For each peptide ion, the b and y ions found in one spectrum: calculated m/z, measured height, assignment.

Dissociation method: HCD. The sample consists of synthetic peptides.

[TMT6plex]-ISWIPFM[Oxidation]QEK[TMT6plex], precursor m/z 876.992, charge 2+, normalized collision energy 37
343.254,36 <b1>
376.276,28 <y1>
430.286,56 <b2>
505.318,14 <y2>
512.770,3 <y6(2+)>
616.366,100 <b3>
633.377,14 <y3>
729.450,74 <b4>
780.412,3 <y4>
826.502,3 <b5>
973.571,6 <b6>
1024.533,21 <y6>
1137.618,1 <y7>
1410.729,1 <y9>

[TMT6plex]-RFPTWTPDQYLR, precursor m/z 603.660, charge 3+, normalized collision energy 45
175.119,100 <y1>
193.639,40 <b1(2+)>
267.173,6 <b2(2+)>
288.203,13 <y2>
315.700,5 <b3(2+)>
366.224,15 <b4(2+)>
386.271,30 <b1>
396.206,5 <y6(2+)>
451.266,14 <y3>
459.263,7 <b5(2+)>
509.787,13 <b6(2+)>
533.340,5 <b2>
558.314,3 <b7(2+)>
579.325,90 <y4>
590.293,3 <y9(2+)>
615.827,37 <b8(2+)>
679.856,5 <b9(2+)>
694.352,32 <y5>
731.440,8 <b4>
791.405,56 <y6>
892.452,9 <y7>
917.519,4 <b5>
1018.567,3 <b6>
1078.532,6 <y8>
1230.647,10 <b8>

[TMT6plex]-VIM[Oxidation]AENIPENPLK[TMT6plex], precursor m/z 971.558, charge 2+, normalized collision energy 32
329.239,35 <b1>
376.276,32 <y1>
442.323,24 <b2>
489.360,2 <y2>
586.413,48 <y3>
589.358,9 <b3>
660.395,5 <b4>
700.456,20 <y4>
789.438,8 <b5>
829.498,3 <y5>
903.481,24 <b6>
926.551,100 <y6>
1016.565,31 <b7>
1039.635,7 <y7>
1153.678,9 <y8>
1242.660,2 <b9>
1282.720,5 <y9>
1353.758,6 <y10>
1356.703,4 <b10>
1500.793,2 <y11>
1566.840,1 <b12>
1613.877,2 <y12>

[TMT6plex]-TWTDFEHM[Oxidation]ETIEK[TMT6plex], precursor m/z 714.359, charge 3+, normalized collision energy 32
331.218,6 <b1>
376.276,49 <y1>
505.318,63 <y2>
517.297,7 <b2>
566.797,22 <y7(2+)>
573.775,81 <b7(2+)>
618.402,38 <y3>
647.292,24 <b8(2+)>
704.853,9 <y9(2+)>
711.813,21 <b9(2+)>
719.450,53 <y4>
733.372,63 <b4>
848.493,62 <y5>
880.440,21 <b5>
995.528,15 <y6>
1009.483,100 <b6>
1146.542,8 <b7>

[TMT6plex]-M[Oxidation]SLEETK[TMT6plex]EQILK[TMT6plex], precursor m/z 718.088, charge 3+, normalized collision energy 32
376.276,65 <y1>
377.206,21 <b1>
464.238,7 <b2>
489.360,62 <y2>
577.322,6 <b3>
602.444,24 <y3>
608.905,40 <y6(2+)>
647.360,20 <b7(2+)>
659.429,79 <y7(2+)>
706.364,10 <b4>
711.881,27 <b8(2+)>
723.950,46 <y8(2+)>
730.502,37 <y4>
775.910,26 <b9(2+)>
788.472,34 <y9(2+)>
832.453,30 <b10(2+)>
835.407,12 <b5>
845.014,75 <y10(2+)>
859.545,33 <y5>
888.530,100 <y11(2+)>

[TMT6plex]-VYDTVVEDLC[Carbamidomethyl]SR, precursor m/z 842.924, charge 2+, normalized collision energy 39
175.119,24 <y1>
262.151,10 <y2>
329.239,49 <b1>
422.182,8 <y3>
492.302,15 <b2>
535.266,100 <y4>
607.329,63 <b3>
650.293,22 <y5>
708.377,33 <b4>
807.445,35 <b5>
878.404,11 <y7>
906.513,14 <b6>
977.472,8 <y8>
1035.556,8 <b7>
1078.520,41 <y9>
1150.583,31 <b8>
1193.547,13 <y10>
1263.667,3 <b9>
1356.610,25 <y11>
1510.730,5 <b11>

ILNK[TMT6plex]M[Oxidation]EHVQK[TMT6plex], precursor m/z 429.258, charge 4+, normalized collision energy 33
227.175,7 <b2>
370.734,14 <y4(2+)>
376.276,35 <y1>
435.256,5 <y5(2+)>
458.604,12 <y7(3+)>
496.618,100 <y8(3+)>
504.334,54 <y2>
508.773,8 <y6(2+)>
534.313,85 <y9(3+)>
603.403,29 <y3>
740.462,9 <y4>

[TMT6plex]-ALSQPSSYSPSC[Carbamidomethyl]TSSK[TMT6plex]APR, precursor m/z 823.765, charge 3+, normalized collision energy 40
175.119,16 <y1>
272.172,15 <y2>
301.207,57 <b1>
343.209,7 <y3>
350.737,2 <y4(2+)>
394.253,3 <y5(2+)>
414.291,42 <b2>
437.769,4 <y6(2+)>
488.293,3 <y7(2+)>
501.323,48 <b3>
568.308,4 <y8(2+)>
629.382,100 <b4>
660.351,28 <y10(2+)>
700.467,3 <y4>
703.867,13 <y11(2+)>
726.435,2 <b5>
787.499,6 <y5>
813.467,15 <b6>
828.914,4 <y13(2+)>
874.531,11 <y6>
900.499,21 <b7>
920.957,28 <y15(2+)>
975.578,10 <y7>
1028.502,4 <y17(2+)>
1063.562,8 <b8>
1064.043,2 <b16(2+)>
1085.044,4 <y18(2+)>
1135.609,12 <y8>
1148.088,4 <b18(2+)>
1150.594,8 <b9>
1222.641,14 <y9>
1319.694,52 <y10>
1406.726,20 <y11>
1569.789,6 <y12>
1656.821,4 <y13>
1743.853,3 <y14>
1840.906,7 <y15>

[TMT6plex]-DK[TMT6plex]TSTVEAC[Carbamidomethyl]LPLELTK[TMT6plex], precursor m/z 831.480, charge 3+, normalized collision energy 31
345.197,3 <b1>
376.276,17 <y1>
402.255,1 <b3(2+)>
445.771,2 <b4(2+)>
465.297,23 <y6(2+)>
477.323,23 <y2>
496.295,7 <b5(2+)>
521.839,4 <y7(2+)>
545.829,9 <b6(2+)>
590.407,20 <y3>
610.350,27 <b7(2+)>
645.869,29 <b8(2+)>
702.455,1 <b2>
719.450,23 <y4>
725.884,82 <b9(2+)>
782.426,61 <b10(2+)>
887.495,7 <b12(2+)>
929.587,100 <y6>
952.016,7 <b13(2+)>
991.582,2 <b5>
1008.558,3 <b14(2+)>
1042.671,7 <y7>
1059.082,3 <b15(2+)>
1074.621,2 <y15(2+)>
1090.651,4 <b6>
1202.702,6 <y8>
1219.693,5 <b7>
1273.739,4 <y9>
1290.731,6 <b8>
1402.781,2 <y10>
1450.761,8 <b9>
1563.845,11 <b10>

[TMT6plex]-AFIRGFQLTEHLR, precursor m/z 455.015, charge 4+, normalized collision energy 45
175.119,100 <y1>
213.135,22 <y3(2+)>
288.203,60 <y2>
301.207,43 <b1>
359.234,44 <b4(2+)>
387.745,39 <b5(2+)>
425.262,50 <y3>
448.276,66 <b2>
457.261,2 <y11(3+)>
461.279,32 <b6(2+)>
525.308,46 <b7(2+)>
554.305,31 <y4>
561.360,23 <b3>
581.850,2 <b8(2+)>
632.374,1 <b9(2+)>
655.352,23 <y5>
685.389,1 <y11(2+)>
717.461,1 <b4>
765.425,2 <b11(2+)>
768.436,5 <y6>
774.482,3 <b5>
896.495,2 <y7>
921.551,5 <b6>
1049.609,3 <b7>